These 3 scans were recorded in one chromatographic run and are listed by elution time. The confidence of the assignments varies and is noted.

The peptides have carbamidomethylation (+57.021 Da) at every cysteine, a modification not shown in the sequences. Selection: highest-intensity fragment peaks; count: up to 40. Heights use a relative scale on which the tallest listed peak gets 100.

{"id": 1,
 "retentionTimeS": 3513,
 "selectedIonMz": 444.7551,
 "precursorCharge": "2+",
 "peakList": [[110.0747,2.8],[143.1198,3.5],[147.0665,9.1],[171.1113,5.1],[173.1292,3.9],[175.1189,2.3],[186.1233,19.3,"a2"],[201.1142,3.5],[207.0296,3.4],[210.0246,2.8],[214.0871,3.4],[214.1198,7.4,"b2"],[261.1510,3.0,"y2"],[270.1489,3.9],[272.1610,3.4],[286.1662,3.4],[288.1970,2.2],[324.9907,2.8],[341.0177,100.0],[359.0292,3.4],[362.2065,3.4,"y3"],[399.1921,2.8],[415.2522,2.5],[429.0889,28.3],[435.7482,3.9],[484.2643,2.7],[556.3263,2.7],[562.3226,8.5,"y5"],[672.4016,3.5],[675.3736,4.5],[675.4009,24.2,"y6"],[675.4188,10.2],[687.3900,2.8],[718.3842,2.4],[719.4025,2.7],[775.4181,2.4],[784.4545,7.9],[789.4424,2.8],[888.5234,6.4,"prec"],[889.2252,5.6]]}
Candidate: NVLSLTNK (low)

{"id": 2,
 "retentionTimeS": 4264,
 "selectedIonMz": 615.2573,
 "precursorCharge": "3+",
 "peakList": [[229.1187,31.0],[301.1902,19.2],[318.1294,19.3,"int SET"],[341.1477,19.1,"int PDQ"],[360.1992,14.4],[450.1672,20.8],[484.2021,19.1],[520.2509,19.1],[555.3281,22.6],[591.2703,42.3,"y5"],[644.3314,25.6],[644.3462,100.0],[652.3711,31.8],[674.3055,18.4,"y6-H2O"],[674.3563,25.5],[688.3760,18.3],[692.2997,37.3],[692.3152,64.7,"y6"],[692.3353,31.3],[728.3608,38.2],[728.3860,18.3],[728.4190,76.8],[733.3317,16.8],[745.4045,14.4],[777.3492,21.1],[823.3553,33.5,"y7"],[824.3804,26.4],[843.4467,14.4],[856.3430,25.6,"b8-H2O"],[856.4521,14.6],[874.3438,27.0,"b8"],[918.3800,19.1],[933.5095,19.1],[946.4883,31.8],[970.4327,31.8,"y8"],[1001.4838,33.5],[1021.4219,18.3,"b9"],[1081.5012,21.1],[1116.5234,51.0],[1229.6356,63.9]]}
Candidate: ESSETPDQFMTADETR (fairly high)
Modifications: none
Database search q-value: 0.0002

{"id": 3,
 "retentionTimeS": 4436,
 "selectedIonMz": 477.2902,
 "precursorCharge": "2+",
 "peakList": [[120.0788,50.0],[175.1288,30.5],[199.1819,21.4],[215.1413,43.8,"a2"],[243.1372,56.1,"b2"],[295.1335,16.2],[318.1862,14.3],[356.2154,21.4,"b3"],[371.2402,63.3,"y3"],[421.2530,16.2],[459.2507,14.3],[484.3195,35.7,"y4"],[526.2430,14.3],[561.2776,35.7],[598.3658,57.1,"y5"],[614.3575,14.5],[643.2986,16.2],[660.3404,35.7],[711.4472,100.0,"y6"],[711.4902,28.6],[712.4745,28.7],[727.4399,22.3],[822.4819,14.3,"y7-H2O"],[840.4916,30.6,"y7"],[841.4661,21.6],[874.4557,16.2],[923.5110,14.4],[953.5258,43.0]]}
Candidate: LELNIVPR (high)
Modifications: none
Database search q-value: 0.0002

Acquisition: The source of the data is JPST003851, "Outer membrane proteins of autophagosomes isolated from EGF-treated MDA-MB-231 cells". Derived from Homo sapiens. The study examines how EGF-driven EGFR stimulation reprograms metabolism in triple-negative breast cancer cells through secretory autophagy. Autophagosomes were isolated from EGF-treated MDA-MB-231 cells and profiled by proteomics to identify outer-membrane-associated proteins. Sample conditions: strain: MDA-MB-231; material: isolated autophagosomes. Protease for the digest: trypsin. Acquired on LTQ Orbitrap Velos.